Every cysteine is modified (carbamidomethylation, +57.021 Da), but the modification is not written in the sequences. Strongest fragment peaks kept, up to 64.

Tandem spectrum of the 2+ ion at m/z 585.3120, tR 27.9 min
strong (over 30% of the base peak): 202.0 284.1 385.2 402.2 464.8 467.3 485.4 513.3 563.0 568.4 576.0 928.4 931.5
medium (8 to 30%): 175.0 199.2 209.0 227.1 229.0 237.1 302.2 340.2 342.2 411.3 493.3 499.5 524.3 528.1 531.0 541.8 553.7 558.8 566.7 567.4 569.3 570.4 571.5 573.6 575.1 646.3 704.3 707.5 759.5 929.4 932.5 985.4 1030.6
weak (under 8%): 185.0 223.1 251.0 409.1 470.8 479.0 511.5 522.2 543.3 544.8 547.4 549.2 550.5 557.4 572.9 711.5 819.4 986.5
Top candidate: unknown

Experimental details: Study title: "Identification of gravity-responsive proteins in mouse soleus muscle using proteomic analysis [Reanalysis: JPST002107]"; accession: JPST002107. Derived from Mus musculus. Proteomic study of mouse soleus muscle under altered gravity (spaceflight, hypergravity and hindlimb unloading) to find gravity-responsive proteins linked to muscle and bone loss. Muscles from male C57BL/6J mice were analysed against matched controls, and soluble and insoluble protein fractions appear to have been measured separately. Conditions of this sample: strain: C57BL/6J; material: soleus muscle; treatment: hypergravity. enzyme=trypsin. Mass spectrometer used: LTQ Orbitrap Elite. Fragments were measured at unit resolution, so match them within 0.5 m/z.